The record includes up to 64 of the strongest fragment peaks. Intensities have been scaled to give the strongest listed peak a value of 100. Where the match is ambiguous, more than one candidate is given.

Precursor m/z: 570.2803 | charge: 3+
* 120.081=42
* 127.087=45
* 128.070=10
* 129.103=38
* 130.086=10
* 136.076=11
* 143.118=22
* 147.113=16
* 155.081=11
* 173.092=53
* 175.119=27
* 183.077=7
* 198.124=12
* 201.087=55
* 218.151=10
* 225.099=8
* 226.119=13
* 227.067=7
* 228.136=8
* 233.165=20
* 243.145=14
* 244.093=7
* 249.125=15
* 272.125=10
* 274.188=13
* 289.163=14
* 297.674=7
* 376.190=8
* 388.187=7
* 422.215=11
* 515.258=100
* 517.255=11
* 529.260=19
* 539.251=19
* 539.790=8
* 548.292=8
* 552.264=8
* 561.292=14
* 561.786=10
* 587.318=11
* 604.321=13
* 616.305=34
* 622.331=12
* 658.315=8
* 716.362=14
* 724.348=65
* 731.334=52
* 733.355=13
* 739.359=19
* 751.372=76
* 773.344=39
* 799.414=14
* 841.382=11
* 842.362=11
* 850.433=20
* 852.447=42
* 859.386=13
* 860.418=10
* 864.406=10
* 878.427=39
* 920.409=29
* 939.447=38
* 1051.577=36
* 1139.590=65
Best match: INH(cam)TVEVQDTPENR
Conf.: medium, 80%
Alternative assignments: (cam)-INHTVEVQDTPENR [very low, 5%]
Species: Pseudomonas aeruginosa
Measured neutral mass: 1707.819 Da
Explained peaks, assuming the first: y4 515.258 | b6 751.372 | y6 731.334 | y5 616.305 | y1 175.119 | b7 850.433 | y4-H2O++ 249.125 | y2 289.163 | b6-H2O 733.355 | b5-H2O 604.321 | y7 859.386 | b5 622.331 | y7-NH3 842.362 | y7-H2O 841.382 | b3 422.215 | b2 228.136 | b6++ 376.190

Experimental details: The sample was taken from Pseudomonas aeruginosa BWHPSA046. Conditions of this sample: strain: PAO1; material: total cell lysate; extract: streptavidin enrichment of desthiobiotin-clicked proteins. Peptides were produced with trypsin as the protease. The spectra were recorded on Q Exactive Plus. Charge deconvolution was applied to those fragments whose charge was readable.